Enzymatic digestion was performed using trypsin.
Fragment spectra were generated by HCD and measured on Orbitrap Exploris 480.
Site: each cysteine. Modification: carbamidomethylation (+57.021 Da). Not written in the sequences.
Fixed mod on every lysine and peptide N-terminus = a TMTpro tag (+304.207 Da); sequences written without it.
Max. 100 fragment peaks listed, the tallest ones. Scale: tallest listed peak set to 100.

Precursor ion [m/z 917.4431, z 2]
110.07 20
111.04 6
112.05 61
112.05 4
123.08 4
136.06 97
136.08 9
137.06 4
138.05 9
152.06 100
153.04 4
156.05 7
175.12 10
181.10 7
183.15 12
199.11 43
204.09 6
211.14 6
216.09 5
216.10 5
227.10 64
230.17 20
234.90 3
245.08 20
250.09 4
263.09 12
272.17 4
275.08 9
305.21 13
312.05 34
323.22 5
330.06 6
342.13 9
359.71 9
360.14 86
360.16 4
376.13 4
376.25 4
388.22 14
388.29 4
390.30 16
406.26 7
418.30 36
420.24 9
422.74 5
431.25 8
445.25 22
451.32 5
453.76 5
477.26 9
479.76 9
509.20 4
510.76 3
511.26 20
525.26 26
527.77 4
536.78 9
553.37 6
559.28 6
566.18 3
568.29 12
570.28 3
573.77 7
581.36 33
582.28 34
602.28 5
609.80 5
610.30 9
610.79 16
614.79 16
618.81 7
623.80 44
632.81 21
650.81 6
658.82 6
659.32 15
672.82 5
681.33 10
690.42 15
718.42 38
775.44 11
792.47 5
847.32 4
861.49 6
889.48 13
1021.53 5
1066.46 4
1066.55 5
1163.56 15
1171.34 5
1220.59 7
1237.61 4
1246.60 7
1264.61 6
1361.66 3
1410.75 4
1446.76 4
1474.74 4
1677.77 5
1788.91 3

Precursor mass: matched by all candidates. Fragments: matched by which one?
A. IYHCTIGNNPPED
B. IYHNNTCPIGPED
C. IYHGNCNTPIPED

Answer: C

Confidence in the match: 0.99
Identified fragments:
110.07,H immonium
136.08,Y immonium
245.08,y(2)-H2O
263.09,y(2)
305.21,cleaved tag
342.13,y(3)-H2O
360.14,y(3)
376.13,internal CNT
390.30,a(1)
418.30,b(1)
525.26,b(6)²⁺
553.37,a(2)
570.28,y(5)
573.77,b(7)-NH3²⁺
581.36,b(2)
582.28,b(7)²⁺
623.80,b(8)-H2O²⁺
632.81,b(8)²⁺
672.82,b(9)-NH3²⁺
681.33,b(9)²⁺
690.42,a(3)
718.42,b(3)
775.44,b(4)
861.49,a(5)
889.48,b(5)
1163.56,b(7)
1246.60,b(8)-H2O
1264.61,b(8)
1361.66,b(9)
1446.76,a(10)
1474.74,b(10)